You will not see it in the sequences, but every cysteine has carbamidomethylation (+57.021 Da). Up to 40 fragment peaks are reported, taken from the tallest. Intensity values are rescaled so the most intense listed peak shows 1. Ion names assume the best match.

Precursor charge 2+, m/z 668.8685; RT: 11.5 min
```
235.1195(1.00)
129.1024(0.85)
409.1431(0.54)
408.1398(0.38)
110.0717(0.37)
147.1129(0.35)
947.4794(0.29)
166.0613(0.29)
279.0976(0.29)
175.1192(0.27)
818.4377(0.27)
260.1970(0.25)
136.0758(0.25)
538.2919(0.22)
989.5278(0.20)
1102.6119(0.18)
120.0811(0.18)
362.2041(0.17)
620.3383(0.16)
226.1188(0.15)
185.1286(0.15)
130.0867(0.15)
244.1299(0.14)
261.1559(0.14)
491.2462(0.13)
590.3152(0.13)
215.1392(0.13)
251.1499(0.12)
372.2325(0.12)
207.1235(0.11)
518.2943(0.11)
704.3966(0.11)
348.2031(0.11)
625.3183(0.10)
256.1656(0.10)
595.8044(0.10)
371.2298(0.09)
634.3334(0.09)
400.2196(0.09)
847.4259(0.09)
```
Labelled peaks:
110.07: immonium H
129.10: y(1)-H2O
130.09: y(1)-NH3
147.11: y(1)
207.12: a(2)
235.12: b(2)
244.13: y(2)-NH3
261.16: y(2)
348.20: b(3)
362.20: y(3)
400.22: LTNA internal
491.25: y(4)
590.32: y(5)
620.34: y(11)²⁺
634.33: b(6)
989.53: y(9)
1102.61: y(10)
Top candidate: PHLTNAIVETNK
Match confidence: 90%
Molecular formula: C58H97N17O19
Calculated mass: 1335.7147 Da
Error: +5.8 ppm
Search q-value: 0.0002
Species: Saccharomyces cerevisiae
Observed mass: 1335.722 Da
Termini: one end was not made by the enzyme
Order not shown by the fragments: T4-A6

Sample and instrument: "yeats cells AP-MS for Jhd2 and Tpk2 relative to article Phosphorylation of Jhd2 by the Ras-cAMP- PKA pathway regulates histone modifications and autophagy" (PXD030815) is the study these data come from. Sample origin: Saccharomyces cerevisiae. The sample: material: affinity-purified protein complexes from cell lysate; medium: YPD rich medium; time: grown to OD600 1.0; extract: anti-FLAG or IgG bead affinity purification, on-bead trypsin digest. Proteins were digested with trypsin. Fragment spectra were generated by HCD and measured on Q Exactive HF.